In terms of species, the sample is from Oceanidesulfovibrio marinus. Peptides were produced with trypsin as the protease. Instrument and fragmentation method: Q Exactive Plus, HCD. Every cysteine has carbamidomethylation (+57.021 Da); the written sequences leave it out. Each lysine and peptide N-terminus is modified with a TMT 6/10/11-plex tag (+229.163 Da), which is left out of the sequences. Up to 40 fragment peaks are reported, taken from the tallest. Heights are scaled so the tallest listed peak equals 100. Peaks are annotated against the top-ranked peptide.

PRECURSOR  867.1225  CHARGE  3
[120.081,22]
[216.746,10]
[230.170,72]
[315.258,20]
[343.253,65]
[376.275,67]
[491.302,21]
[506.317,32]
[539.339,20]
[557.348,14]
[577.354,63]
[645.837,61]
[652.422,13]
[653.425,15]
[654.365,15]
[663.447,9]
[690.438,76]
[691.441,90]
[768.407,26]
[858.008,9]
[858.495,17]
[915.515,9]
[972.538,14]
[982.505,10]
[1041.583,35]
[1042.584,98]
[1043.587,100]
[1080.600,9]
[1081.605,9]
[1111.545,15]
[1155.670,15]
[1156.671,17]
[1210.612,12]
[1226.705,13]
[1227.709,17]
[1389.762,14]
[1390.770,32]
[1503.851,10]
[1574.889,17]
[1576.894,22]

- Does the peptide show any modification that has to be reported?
  No.

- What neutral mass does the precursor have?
  2598.346 Da, the result of (m/z minus 1.00728) times 3.

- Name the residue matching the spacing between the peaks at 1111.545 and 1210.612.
  A residue mass of 99.068, that of valine (V), matches the observed gap of 99.067.

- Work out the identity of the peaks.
  376.275 (y(1) +K); 491.302 (y(2) +D); 654.365 (y(3) +Y); 768.407 (y(4) +N); 982.505 (y(6) +DV); 1111.545 (y(7) +E); 1210.612 (y(8) +V); 557.348 (b(3) +VID); 858.495 (b(6) +GPF); 915.515 (b(7) +G); 972.538 (b(8) +G); 539.339 (b(3)-H2O); 120.081 (imm. F); 230.170 (whole tag)

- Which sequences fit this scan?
    VIDGPFGGFNGVVEDVNYDK	0.98

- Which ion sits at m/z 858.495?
  The peak at m/z 858.495 is assigned to b(6), which represents the first 6 residues (VIDGPF), charge 1+.

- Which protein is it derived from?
  Transcription termination/antitermination protein NusG (nusG, A0A6P1ZHB7), residues 154 to 173.